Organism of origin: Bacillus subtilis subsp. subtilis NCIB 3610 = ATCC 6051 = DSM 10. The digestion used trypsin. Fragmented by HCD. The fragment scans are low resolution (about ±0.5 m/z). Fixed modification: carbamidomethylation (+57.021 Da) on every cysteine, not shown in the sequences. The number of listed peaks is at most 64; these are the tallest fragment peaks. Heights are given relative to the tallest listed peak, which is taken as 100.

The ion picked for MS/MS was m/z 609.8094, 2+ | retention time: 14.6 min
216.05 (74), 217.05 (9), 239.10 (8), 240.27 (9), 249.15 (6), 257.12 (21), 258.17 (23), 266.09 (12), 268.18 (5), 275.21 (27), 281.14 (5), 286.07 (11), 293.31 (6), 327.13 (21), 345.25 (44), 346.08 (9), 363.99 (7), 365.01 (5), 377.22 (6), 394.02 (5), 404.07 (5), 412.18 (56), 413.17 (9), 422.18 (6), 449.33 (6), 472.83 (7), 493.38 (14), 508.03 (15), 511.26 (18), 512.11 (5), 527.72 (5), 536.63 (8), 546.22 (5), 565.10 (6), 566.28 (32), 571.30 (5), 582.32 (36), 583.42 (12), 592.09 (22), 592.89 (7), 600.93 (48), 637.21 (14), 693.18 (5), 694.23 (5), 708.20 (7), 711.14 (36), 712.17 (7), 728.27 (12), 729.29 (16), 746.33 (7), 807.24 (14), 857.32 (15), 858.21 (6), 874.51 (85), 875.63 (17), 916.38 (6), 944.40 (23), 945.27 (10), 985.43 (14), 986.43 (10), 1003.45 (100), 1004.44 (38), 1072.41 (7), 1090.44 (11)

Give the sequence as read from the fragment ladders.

For the precursor at m/z 609.8094 in charge state 2+, the neutral mass is 1217.604 Da.

The y ladder begins at 19.018 (water plus a proton) and is read from the C-terminus:
y2 275.21: +256.19 = tentatively K/Q + K/Q
y3 412.18: +136.97 = H
y4 511.26: +99.08 = V
y5 582.32: +71.06 = A
y6 711.14: +128.82 = E
y7 874.51: +163.37 = Y
y8 1003.45: +128.94 = E
Step from the last y ion to MH+: 215.16 = a gap that could be K/Q + S, or N + T

b series read N-terminus first; origin at a proton (1.007):
b2 216.05: +215.04 = a gap that could be K/Q + S, or N + T
b3 345.25: +129.20 = E
b5 637.21: +291.96 = a gap that could be E + Y
b6 708.20: +70.99 = A
b7 807.24: +99.04 = V
b8 944.40: +137.16 = H
b9 1072.41: +128.01 = K/Q
The whole peptide (MH+ - H2O) lies 128.19 above the last b ion, matching K/Q

These singly charged ions give only part of the sequence: [215.04]EYEAVH(K/Q)(K/Q).

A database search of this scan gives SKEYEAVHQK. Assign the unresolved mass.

- SK: calculated 215.127, observed 215.04
Peptide mass: 1217.604 Da (calculated).

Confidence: 99%
What each peak is: {"275.21": "y2", "412.18": "y3", "511.26": "y4", "582.32": "y5", "711.14": "y6", "874.51": "y7", "1003.45": "y8", "566.28": "y9^2", "216.05": "b2", "345.25": "b3", "637.21": "b5", "708.20": "b6", "807.24": "b7", "944.40": "b8", "1072.41": "b9", "257.12": "y2-H2O", "258.17": "y2-NH3", "857.32": "y7-NH3", "985.43": "y8-H2O", "327.13": "b3-H2O", "916.38": "a8", "493.38": "y8-H2O^2 or y4-H2O", "600.93": "precursor-H2O^2", "413.17": "y3 isotope", "512.11": "y4 isotope", "583.42": "y5 isotope", "712.17": "y6 isotope", "858.21": "y7-NH3 isotope", "875.63": "y7 isotope", "945.27": "b8 isotope", "1004.44": "y8 isotope"}